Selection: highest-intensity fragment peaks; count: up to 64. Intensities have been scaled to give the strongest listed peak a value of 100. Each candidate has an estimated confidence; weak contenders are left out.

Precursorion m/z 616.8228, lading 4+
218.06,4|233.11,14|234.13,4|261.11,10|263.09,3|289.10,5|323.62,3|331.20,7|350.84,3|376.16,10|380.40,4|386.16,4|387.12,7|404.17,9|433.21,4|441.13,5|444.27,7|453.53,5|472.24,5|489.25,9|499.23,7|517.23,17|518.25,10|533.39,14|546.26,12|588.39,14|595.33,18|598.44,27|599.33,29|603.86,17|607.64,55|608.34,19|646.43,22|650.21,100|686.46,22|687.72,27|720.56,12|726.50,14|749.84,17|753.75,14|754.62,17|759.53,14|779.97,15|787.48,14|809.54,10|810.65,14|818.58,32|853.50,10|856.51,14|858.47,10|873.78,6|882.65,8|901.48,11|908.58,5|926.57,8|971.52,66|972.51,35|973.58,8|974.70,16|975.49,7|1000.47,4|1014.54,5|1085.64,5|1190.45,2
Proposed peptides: {"C(cam)GADIPSQEADK(+8)MFFLIEK(+8)IK(+8)": "high, 98%"}
Modified residues: carbamidomethylation on C1, a heavy SILAC label on K12, a heavy SILAC label on K19 and a heavy SILAC label on K21 | Monoisotopic mass: 2463.2604 Da | Share of listed intensity explained: 39% | Source protein: Interferon-induced GTP-binding protein Mx2 (MX2, P20592) | Taxon: Homo sapiens | Precursor neutral mass: 2463.262 Da | Residues the ladder does not order: C1-G2, D4-I5, P6-S7, A10-D11, K12-F14, E18-K21
Explained peaks:
218.06  b2+
261.11  a3+
289.10  b3+
376.16  a4+
380.40  y6++
404.17  b4+ or y3+
441.13  y10+++
489.25  a5+
499.23  b5-H2O+
517.23  b5+
533.39  y4+
546.26  y13+++
646.43  y5+
650.21  y16+++
749.84  y19+++
753.75  y12++
759.53  y6+
779.97  b14++
809.54  y13-H2O++
818.58  y13++
853.50  b15++
882.65  y14++
974.70  y16++

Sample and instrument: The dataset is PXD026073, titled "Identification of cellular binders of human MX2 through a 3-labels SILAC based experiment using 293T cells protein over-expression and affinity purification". Source organism: Homo sapiens. Sample conditions: strain: 293T; material: cell lysate; extract: streptavidin affinity purification. enzyme=trypsin. The spectra were recorded on LTQ Orbitrap Velos. Fragments were measured at unit resolution, so match them within 0.5 m/z.